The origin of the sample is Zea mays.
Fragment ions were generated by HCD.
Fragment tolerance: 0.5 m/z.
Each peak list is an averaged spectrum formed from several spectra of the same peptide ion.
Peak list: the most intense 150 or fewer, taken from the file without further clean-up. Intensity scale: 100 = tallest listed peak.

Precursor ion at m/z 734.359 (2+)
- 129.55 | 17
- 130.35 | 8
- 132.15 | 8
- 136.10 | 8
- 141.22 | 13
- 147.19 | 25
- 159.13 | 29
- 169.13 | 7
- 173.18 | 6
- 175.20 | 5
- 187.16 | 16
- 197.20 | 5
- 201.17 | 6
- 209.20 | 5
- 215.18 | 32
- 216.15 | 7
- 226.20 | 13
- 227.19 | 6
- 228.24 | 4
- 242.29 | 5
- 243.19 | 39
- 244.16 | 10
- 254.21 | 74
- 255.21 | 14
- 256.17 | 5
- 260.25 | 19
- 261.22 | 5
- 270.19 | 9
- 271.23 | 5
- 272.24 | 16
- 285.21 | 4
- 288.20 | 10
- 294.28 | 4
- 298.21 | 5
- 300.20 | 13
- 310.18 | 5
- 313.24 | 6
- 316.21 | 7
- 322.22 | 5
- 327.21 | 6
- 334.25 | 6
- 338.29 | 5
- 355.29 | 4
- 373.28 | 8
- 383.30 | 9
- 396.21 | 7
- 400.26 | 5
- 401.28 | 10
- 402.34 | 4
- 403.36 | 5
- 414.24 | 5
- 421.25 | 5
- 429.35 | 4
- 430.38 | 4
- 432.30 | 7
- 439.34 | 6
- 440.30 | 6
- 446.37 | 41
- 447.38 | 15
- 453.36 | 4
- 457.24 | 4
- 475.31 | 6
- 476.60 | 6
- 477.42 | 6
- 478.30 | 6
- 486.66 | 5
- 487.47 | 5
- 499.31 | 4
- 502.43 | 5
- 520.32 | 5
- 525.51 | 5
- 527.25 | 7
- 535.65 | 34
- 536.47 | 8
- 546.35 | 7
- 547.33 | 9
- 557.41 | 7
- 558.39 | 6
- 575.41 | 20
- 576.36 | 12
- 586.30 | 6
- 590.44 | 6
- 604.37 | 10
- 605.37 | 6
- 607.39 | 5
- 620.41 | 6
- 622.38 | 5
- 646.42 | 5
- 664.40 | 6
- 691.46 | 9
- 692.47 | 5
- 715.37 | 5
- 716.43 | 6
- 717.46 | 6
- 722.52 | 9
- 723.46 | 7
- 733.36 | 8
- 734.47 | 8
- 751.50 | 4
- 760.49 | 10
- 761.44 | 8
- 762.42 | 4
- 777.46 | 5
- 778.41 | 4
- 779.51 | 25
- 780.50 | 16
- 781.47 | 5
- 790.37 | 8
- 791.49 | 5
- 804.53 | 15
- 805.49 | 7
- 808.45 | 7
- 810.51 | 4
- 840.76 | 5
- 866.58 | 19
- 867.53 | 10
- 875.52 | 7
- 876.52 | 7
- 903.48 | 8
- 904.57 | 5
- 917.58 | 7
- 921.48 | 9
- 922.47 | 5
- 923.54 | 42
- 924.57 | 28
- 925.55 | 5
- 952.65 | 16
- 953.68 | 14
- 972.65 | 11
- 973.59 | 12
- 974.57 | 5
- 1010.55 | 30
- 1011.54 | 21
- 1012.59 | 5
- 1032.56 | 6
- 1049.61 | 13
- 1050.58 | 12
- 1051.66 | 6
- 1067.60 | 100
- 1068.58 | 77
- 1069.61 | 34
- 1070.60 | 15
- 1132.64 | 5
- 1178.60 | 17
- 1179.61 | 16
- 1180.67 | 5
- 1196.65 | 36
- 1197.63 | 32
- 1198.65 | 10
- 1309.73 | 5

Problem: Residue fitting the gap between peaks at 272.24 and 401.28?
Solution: Subtraction gives 129.04, which matches the residue mass of glutamate (E) (129.04).

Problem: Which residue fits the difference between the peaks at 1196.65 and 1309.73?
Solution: Subtraction gives 113.08, which matches the residue mass of leucine or isoleucine (L/I) (113.08).

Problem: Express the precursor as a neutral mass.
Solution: Subtract 1.00728 from the m/z and multiply the result by 2: 1466.703 Da.

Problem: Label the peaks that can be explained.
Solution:
1067.60,y10
1068.58,y10+i
254.21,b3-H2O
923.54,y8
446.37,y3
1196.65,y11
1197.63,y11+i
1010.55,y9
924.57,y8+i
147.19,y1
779.51,y6
1011.54,y9+i
575.41,y4
866.58,y7
260.25,y2
1178.60,y11-H2O
780.50,y6+i
272.24,b3
447.38,y3+i
141.22,b2-H2O
1049.61,y10-H2O
867.53,y7+i
401.28,b4
383.30,b4-H2O
722.52,y5
373.28,a4
557.41,y4-H2O
527.25,b6-H2O
875.52,b10-H2O
440.30,b5-H2O
242.29,y2-H2O
1309.73,y12
429.35,y3-NH3

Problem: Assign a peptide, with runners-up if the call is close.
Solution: {"GTLEGSGSGFEWLK": "99%"}

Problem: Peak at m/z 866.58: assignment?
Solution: Ion y7 is the peak at m/z 866.58: the last 7 residues (SGFEWLK), charge 1+.

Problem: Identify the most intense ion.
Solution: The signal at m/z 1067.60 corresponds to y10, namely the last 10 residues (GSGSGFEWLK), charge 1+.